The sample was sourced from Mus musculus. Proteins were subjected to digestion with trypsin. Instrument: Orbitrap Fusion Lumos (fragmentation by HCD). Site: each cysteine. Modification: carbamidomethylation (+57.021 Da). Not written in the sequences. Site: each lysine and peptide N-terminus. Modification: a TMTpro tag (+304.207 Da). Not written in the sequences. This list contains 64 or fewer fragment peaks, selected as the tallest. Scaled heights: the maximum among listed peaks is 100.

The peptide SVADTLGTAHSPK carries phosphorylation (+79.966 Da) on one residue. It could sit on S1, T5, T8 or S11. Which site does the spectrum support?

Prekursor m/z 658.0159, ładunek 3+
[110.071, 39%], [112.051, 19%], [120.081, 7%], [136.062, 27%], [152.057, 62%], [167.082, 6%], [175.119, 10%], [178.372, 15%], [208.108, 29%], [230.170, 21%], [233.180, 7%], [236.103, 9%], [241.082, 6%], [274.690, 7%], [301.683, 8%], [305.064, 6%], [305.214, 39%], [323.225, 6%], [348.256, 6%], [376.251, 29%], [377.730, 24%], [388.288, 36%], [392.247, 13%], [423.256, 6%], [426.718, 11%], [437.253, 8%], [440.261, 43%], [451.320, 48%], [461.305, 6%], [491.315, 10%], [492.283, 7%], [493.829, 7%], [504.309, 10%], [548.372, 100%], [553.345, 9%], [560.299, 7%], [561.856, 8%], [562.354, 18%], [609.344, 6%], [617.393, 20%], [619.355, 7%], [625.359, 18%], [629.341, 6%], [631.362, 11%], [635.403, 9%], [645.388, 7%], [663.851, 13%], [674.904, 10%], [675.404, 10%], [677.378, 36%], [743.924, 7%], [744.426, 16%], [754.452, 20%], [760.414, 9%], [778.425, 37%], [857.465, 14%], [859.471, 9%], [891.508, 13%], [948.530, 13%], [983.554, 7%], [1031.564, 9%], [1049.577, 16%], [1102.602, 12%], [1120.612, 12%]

On the basis of y4++ at 426.718, b8 at 1049.577 and b9 at 1120.612, the site that fits is S11, not T8. A modification at S11 accounts for b5 at 778.425, b6 at 891.508 and b8 at 1049.577, whereas one at T5 does not. What is seen for b3 at 562.354, b4 at 677.378 and b5 at 778.425 fits S11 and does not fit S1. The site is S11, that is, SVADTLGTAHS(+79.97)PK.

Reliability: high, 99%
Fragment assignments: 451.32 y1, 548.37 y2, 274.69 y2++, 426.72 y4++, 392.25 b1, 491.32 b2, 562.35 b3, 677.38 b4, 778.43 b5, 891.51 b6, 948.53 b7, 1049.58 b8, 1120.61 b9, 629.34 b10++, 617.39 y3-H3PO4, 754.45 y4-H3PO4, 377.73 y4-H3PO4++, 983.55 y7-H3PO4, 492.28 y7-H3PO4++, 760.41 b5-H2O, 1031.56 b8-H2O, 1102.60 b9-H2O, 663.85 b11-H3PO4++, 625.36 parent-H3PO4+++, 305.06 int. HS(+79.97), 110.07 Imm-H, 305.21 intact tag